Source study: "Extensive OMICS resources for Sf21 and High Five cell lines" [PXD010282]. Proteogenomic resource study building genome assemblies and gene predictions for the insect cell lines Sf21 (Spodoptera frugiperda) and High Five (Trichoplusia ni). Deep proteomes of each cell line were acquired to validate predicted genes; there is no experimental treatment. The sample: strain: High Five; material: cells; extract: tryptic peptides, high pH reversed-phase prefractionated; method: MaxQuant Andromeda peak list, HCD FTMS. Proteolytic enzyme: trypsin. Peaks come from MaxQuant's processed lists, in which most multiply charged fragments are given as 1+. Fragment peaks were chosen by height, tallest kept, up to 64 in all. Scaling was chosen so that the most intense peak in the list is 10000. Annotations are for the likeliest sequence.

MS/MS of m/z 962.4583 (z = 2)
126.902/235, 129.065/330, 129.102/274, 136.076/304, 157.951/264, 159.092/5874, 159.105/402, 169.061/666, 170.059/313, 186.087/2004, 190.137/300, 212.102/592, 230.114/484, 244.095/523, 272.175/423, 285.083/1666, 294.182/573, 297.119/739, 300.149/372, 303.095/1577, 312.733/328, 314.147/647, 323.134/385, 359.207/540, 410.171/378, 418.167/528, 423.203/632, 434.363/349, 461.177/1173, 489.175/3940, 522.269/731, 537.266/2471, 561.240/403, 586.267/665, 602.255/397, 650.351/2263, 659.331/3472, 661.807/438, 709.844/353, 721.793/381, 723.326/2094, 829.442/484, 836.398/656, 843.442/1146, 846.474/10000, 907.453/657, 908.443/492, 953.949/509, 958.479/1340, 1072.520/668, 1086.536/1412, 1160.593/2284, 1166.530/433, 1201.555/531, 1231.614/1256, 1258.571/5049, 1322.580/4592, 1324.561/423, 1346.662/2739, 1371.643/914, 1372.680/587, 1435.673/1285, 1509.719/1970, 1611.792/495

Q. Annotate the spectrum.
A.
294.182 → y2+ +FK
537.266 → y4+ +NE
650.351 → y5+ +L
846.474 → y7+ +PV
1160.593 → y10+ +AQD
1346.662 → y12+ +DA
1509.719 → y13+ +Y
186.087 → b2+ +GQ
314.147 → b3+ +Q
129.102 → y1-H2O+
829.442 → y7-NH3+
1072.520 → y9-NH3+
169.061 → b2-NH3+
297.119 → b3-NH3+
953.949 → precursor-NH3++
136.076 → Imm-Y

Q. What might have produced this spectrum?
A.
1. GQQTYDAAQDPVLNEFK - 99%

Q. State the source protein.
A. Probable rRNA-processing protein EBP2 homolog (LOC113495264, A0A7E5VN60, Trichoplusia ni), residues 100 to 116.

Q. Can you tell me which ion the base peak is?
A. At m/z 846.474: y7+, corresponding to the last 7 residues (PVLNEFK), charge 1+.

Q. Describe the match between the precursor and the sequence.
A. Using the theoretical m/z of 962.4578, one obtains an error of +0.5 ppm.